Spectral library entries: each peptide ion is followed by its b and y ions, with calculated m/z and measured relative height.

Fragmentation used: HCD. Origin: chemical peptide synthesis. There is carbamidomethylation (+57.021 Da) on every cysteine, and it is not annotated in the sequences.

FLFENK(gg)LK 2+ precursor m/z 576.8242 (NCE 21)
147.1128; 5.0 [y1] / 260.1969; 4.0 [y2] /
261.1598; 46.0 [b2] / 408.2282; 7.0 [b3] /
446.7480; 29.0 [y6²⁺] / 502.3347; 3.0 [y3] /
503.2900; 10.0 [y7²⁺] / 537.2708; 4.0 [b4] /
616.3777; 11.0 [y4] / 651.3137; 1.0 [b5] /
745.4203; 22.0 [y5] / 892.4887; 100.0 [y6] /
1005.5728; 5.0 [y7] / 1006.5356; 8.0 [b7]

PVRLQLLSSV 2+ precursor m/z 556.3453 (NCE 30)
118.0863; 20.0 [y1] / 205.1183; 98.0 [y2] /
292.1503; 31.0 [y3] / 297.6897; 21.0 [b5²⁺] /
353.2296; 8.0 [b3] / 354.2318; 66.0 [b6²⁺] /
405.2344; 9.0 [y4] / 410.7738; 29.0 [b7²⁺] /
454.2898; 30.0 [b8²⁺] / 497.8058; 11.0 [b9²⁺] /
594.3722; 33.0 [b5] / 707.4563; 87.0 [b6] /
820.5403; 100.0 [b7] / 907.5724; 67.0 [b8] /
915.5622; 9.0 [y8] / 994.6044; 20.0 [b9]

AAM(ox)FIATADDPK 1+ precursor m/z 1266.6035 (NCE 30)
147.1128; 5.0 [y1] / 244.1656; 100.0 [y2] /
290.1169; 57.0 [b3] / 359.1925; 11.0 [y3] /
437.1853; 91.0 [b4] / 474.2195; 13.0 [y4] /
545.2566; 42.0 [y5] / 550.2694; 71.0 [b5] /
621.3065; 38.0 [b6] / 646.3043; 53.0 [y6] /
717.3414; 48.0 [y7] / 722.3542; 23.0 [b7] /
793.3913; 9.0 [b8] / 830.4254; 17.0 [y8] /
908.4182; 5.0 [b9] / 977.4938; 7.0 [y9] /
1023.4452; 18.0 [b10] / 1120.4979; 10.0 [b11]